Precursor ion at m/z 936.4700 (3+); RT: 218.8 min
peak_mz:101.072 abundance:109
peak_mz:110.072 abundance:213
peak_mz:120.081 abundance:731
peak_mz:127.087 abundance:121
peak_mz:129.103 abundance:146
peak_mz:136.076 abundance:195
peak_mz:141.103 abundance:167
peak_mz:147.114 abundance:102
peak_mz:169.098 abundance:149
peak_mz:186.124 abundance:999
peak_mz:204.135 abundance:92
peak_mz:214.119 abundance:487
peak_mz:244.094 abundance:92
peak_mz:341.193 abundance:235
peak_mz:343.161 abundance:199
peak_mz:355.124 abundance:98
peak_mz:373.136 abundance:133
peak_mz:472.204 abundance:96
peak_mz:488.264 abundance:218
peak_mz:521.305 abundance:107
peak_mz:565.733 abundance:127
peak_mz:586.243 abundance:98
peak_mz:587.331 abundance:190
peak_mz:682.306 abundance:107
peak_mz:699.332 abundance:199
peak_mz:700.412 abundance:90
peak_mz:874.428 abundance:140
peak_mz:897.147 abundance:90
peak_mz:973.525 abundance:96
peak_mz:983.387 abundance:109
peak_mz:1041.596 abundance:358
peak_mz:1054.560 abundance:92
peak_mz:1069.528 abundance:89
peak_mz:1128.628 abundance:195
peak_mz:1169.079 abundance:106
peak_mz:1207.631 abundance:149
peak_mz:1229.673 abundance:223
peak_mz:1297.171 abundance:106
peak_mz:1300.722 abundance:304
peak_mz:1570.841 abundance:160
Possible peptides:
1. NVEENLYSSSLGGGVATSPMLIVFHGK as its M+1 isotope (very likely, 85%)
Modified residues: none
Elemental formula: C124H196N32O40S
Calculated mass: 2805.4007 Da
Explained intensity: 81%
Cleavages seen: 16 of 26
Protein match: Glycosyltransferase 8 domain-containing protein 2 (GLT8D2, Q9H1C3)
Taxon: Homo sapiens
Observed mass: 2806.388 Da (M+1 peak)
Peak assignments:
peak_mz:101.072 abundance:109 assignment:?
peak_mz:110.072 abundance:213 assignment:immonium H
peak_mz:120.081 abundance:731 assignment:immonium F
peak_mz:127.087 abundance:121 assignment:?
peak_mz:129.103 abundance:146 assignment:y1-H2O
peak_mz:136.076 abundance:195 assignment:immonium Y
peak_mz:141.103 abundance:167 assignment:?
peak_mz:147.114 abundance:102 assignment:y1
peak_mz:169.098 abundance:149 assignment:?
peak_mz:186.124 abundance:999 assignment:a2
peak_mz:204.135 abundance:92 assignment:y2
peak_mz:214.119 abundance:487 assignment:b2
peak_mz:244.094 abundance:92 assignment:int EN
peak_mz:341.193 abundance:235 assignment:y3
peak_mz:343.161 abundance:199 assignment:b3
peak_mz:355.124 abundance:98 assignment:int EEN-H2O
peak_mz:373.136 abundance:133 assignment:int EEN
peak_mz:472.204 abundance:96 assignment:b4
peak_mz:488.264 abundance:218 assignment:y4
peak_mz:521.305 abundance:107 assignment:y9++
peak_mz:565.733 abundance:127 assignment:?
peak_mz:586.243 abundance:98 assignment:b5
peak_mz:587.331 abundance:190 assignment:y5
peak_mz:682.306 abundance:107 assignment:b6-NH3
peak_mz:699.332 abundance:199 assignment:b6
peak_mz:700.412 abundance:90 assignment:y6
peak_mz:874.428 abundance:140 assignment:?
peak_mz:897.147 abundance:90 assignment:?
peak_mz:973.525 abundance:96 assignment:?
peak_mz:983.387 abundance:109 assignment:?
peak_mz:1041.596 abundance:358 assignment:y9
peak_mz:1054.560 abundance:92 assignment:y21++
peak_mz:1069.528 abundance:89 assignment:?
peak_mz:1128.628 abundance:195 assignment:y10
peak_mz:1169.079 abundance:106 assignment:?
peak_mz:1207.631 abundance:149 assignment:?
peak_mz:1229.673 abundance:223 assignment:y11
peak_mz:1297.171 abundance:106 assignment:y25++
peak_mz:1300.722 abundance:304 assignment:y12
peak_mz:1570.841 abundance:160 assignment:y16

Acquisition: Sample organism: Homo sapiens. The sample: material: cells; extract: HLA class I bound peptides (immunoprecipitation); fraction: SCX fraction 3. Precursors were fragmented using HCD.